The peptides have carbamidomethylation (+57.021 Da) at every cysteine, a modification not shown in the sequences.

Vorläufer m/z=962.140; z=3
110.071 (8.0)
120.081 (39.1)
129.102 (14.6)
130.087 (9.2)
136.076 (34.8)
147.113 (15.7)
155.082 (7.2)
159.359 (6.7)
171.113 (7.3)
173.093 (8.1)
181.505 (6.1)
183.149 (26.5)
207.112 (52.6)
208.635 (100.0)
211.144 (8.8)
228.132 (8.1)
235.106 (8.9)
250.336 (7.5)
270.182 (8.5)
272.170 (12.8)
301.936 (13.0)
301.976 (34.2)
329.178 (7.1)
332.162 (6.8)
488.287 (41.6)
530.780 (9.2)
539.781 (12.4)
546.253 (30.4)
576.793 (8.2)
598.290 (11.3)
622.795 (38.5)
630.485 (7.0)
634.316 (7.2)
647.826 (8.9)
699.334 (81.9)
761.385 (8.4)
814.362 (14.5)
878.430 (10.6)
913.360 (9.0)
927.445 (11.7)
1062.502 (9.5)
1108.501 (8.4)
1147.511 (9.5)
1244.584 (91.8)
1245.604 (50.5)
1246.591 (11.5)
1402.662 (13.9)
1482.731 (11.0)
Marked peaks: immonium H = 110.071, immonium F = 120.081, y1-H2O = 129.102, y1-NH3 = 130.087, immonium Y = 136.076, y1 = 147.113, int(PG) = 155.082, int(IG) = 171.113, int(PI-CO) = 183.149, a2 = 207.112, int(PI) = 211.144, int(IGG) = 228.132, b2 = 235.106, int(VVA) = 270.182, b3 = 332.162, int(PGYLD) = 546.253, b12-H2O++ = 598.290, y10++ = 622.795, b13-H2O++ = 647.826, y5 = 699.334, b16-H2O++ = 761.385, y6 = 814.362, y16-NH3++ = 878.430, y7 = 927.445, y9 = 1147.511, y10 = 1244.584, y12 = 1402.662, b15 = 1482.731
Putative peptide: SFPIGGETHVSTVVAGTPGYLDPEYYK (confidence 90%)
Elemental formula: C133H194N30O42; Monoisotopic mass: 2883.3967 Da; Intensity explained: 62%; Observed mass: 2883.398 Da; Order taken from the database: S1-F2, I4-A15, G16-T17, G19-Y20, P23-Y26

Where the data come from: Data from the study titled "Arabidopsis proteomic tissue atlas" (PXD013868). The sample was sourced from Arabidopsis thaliana. The protease here was trypsin. Mass spectrometer Q Exactive HF, fragmentation HCD.